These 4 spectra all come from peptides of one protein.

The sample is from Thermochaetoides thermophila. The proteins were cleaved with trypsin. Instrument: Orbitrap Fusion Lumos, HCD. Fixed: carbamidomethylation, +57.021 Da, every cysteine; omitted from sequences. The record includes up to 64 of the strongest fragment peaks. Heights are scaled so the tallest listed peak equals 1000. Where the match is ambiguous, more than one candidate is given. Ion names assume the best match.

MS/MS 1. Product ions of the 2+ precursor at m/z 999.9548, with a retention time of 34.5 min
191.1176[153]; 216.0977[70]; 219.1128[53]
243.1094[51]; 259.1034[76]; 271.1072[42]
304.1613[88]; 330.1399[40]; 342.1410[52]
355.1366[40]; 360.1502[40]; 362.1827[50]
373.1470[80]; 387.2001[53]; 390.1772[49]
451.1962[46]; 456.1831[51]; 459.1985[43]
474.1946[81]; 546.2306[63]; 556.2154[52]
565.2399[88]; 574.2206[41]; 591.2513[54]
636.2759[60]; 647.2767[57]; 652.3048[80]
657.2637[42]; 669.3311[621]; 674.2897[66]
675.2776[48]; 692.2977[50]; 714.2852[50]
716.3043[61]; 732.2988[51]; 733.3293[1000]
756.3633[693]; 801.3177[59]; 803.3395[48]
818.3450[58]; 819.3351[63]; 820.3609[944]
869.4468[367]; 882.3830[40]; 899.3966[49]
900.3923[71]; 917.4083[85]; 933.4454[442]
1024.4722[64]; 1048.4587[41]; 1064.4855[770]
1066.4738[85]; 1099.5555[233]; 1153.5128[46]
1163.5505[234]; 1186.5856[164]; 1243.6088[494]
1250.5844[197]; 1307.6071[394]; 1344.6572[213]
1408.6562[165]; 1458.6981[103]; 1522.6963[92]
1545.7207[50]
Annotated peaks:
- y2 +ER, 304.16
- y3 +M(+15.99), 451.20
- y4 +N, 565.24
- y5 +A, 636.28
- y6 +P, 733.33
- y7 +S, 820.36
- y8 +L, 933.45
- y9 +M, 1064.49
- y10 +V, 1163.55
- y11 +S, 1250.58
- y12 +G, 1307.61
- y13 +T, 1408.66
- y14 +N, 1522.70
- b2 +AF, 219.11
- b5 +GGG, 390.18
- b7 +SN, 591.25
- b8 +T, 692.30
- y3-CH4SO, 387.20
- y6-CH4SO, 669.33
- y6-NH3, 716.30
- y7-CH4SO, 756.36
- y7-NH3, 803.34
- y8-CH4SO, 869.45
- y10-CH4SO, 1099.56
- y11-CH4SO, 1186.59
- y12-CH4SO, 1243.61
- y13-CH4SO, 1344.66
- y14-CH4SO, 1458.70
- y18-NH3++, 882.38
- b6-H2O, 459.20
- b7-NH3, 574.22
- b8-H2O, 674.29
- b8-NH3, 675.28
- b9-NH3, 732.30
- b10-H2O, 818.35
- b11-H2O, 917.41
- b12-H2O, 1048.46
- a2, 191.12
- a5, 362.18
- internal-NT, 216.10
- internal-GSN, 259.10
- internal-GSNT, 360.15
Assignment: AFGGGSNTGSVMLSPANM(+15.99)ER
Confidence: secure, 99%

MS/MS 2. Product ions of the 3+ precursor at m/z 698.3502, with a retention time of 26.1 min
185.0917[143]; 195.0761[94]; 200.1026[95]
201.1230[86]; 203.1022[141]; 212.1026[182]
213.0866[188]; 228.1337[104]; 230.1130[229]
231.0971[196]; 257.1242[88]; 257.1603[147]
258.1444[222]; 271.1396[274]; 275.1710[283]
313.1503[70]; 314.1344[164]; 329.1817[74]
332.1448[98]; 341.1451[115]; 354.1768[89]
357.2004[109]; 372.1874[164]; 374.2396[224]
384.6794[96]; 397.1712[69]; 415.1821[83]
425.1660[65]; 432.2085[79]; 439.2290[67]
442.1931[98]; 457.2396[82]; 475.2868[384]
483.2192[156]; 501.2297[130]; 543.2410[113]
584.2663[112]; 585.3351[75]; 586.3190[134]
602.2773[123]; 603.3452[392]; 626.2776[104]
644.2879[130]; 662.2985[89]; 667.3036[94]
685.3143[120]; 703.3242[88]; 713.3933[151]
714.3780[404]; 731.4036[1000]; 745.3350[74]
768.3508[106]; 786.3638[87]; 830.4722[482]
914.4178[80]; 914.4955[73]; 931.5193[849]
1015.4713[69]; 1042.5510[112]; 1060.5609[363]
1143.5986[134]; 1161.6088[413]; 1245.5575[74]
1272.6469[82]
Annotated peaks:
- y2 +QK, 275.17
- y3 +V, 374.24
- y4 +T, 475.29
- y5 +Q, 603.35
- y6 +Q, 731.40
- y7 +V, 830.47
- y8 +T, 931.52
- y9 +E, 1060.56
- y10 +T, 1161.61
- b3 +AAQ, 271.14
- b4 +T, 372.19
- b5 +E, 501.23
- b6 +T, 602.28
- b7 +T, 703.32
- y2-H2O, 257.16
- y2-NH3, 258.14
- y5-H2O, 585.34
- y5-NH3, 586.32
- y6-H2O, 713.39
- y6-NH3, 714.38
- y6-H2O++, 357.20
- y8-NH3, 914.50
- y9-H2O, 1042.55
- y10-H2O, 1143.60
- y11-NH3, 1272.65
- b4-H2O, 354.18
- b5-H2O, 483.22
- b6-H2O, 584.27
- b7-H2O, 685.31
- b8-H2O, 786.36
- b9-H2O, 914.42
- b10-H2O, 1015.47
- b12-H2O, 1245.56
- internal-TT-H2O, 185.09
- internal-AQ, 200.10
- internal-TV, 201.12
- internal-TT, 203.10
- internal-QT-H2O, 212.10
- internal-TE-H2O, 213.09
- internal-VQ, 228.13
- internal-QT, 230.11
- internal-TE, 231.10
- internal-QQ, 257.12
- internal-TET-H2O, 314.13
- internal-TVQ, 329.18
- internal-TET, 332.14
- internal-TTTQ, 432.21
- internal-TVQQ, 457.24
Assignment: AAQTETTTQTETVQQTVQK
Confidence: secure, 99%

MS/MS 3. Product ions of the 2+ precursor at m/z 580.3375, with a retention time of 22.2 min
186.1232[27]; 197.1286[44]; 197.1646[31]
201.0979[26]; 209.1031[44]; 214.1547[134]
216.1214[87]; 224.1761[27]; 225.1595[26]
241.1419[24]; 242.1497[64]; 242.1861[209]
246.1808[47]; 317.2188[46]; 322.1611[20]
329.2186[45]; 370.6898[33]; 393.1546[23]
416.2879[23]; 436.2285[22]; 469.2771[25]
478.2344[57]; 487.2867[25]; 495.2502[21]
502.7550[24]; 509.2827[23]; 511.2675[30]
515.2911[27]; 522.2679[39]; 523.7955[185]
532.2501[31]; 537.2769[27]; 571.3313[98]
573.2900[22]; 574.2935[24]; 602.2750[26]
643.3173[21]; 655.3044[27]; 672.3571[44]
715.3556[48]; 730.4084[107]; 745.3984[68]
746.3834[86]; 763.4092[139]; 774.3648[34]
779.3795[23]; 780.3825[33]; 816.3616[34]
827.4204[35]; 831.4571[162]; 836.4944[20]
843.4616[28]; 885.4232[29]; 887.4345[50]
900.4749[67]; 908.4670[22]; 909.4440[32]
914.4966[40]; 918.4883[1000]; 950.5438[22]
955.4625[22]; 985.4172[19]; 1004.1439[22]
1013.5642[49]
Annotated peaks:
- y2 +VK, 246.18
- y3 +A, 317.22
- y4 +V, 416.29
- y7 +GEQ, 730.41
- y8 +T, 831.46
- y9 +S, 918.49
- y10++ +K, 523.80
- b2 +LK, 242.19
- b3 +S, 329.22
- b5 +TG, 487.29
- b8 +EQV, 843.46
- b9 +A, 914.50
- b10 +V, 1013.56
- y9-H2O, 900.47
- b2-H2O, 224.18
- b2-NH3, 225.16
- b5-H2O, 469.28
- precursor-H2O++, 571.33
Assignment: LKSTGEQVAVK
Confidence: secure, 99%

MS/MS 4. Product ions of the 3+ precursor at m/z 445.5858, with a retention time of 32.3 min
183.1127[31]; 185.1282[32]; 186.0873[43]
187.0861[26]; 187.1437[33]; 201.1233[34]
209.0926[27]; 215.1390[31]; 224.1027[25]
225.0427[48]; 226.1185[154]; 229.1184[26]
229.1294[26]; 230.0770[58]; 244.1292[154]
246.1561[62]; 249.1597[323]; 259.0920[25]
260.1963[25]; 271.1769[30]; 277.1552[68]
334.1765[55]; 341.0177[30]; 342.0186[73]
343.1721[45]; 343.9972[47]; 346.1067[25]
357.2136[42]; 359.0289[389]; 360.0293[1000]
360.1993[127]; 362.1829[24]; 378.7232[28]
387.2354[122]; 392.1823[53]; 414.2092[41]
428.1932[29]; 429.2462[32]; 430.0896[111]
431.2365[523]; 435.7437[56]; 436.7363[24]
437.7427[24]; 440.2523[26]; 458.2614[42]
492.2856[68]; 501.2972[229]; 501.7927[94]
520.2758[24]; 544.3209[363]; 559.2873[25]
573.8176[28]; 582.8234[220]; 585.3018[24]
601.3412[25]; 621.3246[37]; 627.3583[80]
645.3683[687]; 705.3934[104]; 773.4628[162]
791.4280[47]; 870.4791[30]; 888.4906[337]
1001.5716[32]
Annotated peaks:
- y2 +AR, 246.16
- y3 +N, 360.20
- y4 +A, 431.24
- y5 +I, 544.32
- y6 +T, 645.37
- y7 +K, 773.46
- y7++, 387.24
- y8 +D, 888.49
- y9 +L, 1001.57
- y10++ +Y, 582.82
- b3 +GLY, 334.18
- b7, 791.43
- y2-NH3, 229.13
- y3-NH3, 343.17
- y4-NH3, 414.21
- y6-H2O, 627.36
- y7-NH3++, 378.72
- y8-H2O, 870.48
- y8-H2O++, 435.74
- y9-H2O++, 492.29
- y10-H2O++, 573.82
- b4-H2O, 429.25
- internal-IA, 185.13
- internal-AN, 186.09
- internal-TI-CO, 187.14
- internal-LD-CO, 201.12
- internal-TI, 215.14
- internal-LD, 229.12
- internal-DK, 244.13
- internal-LY-CO, 249.16
- internal-LY, 277.16
- internal-LDK, 357.21
- internal-YLD, 392.18
- internal-LDKT, 458.26
- internal-YLDK, 520.28
Assignment: GLYLDKTIANAR
Confidence: secure, 99%

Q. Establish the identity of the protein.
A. ABC1 atypical kinase-like domain-containing protein (CTHT_0067700, G0SGV4, Chaetomium thermophilum).

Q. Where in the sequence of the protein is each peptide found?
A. AAQTETTTQTETVQQTVQK (103-121), AFGGGSNTGSVMLSPANMER (420-439), LKSTGEQVAVK (526-536), GLYLDKTIANAR (566-577).

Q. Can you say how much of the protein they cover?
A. 62/827 residues (7%).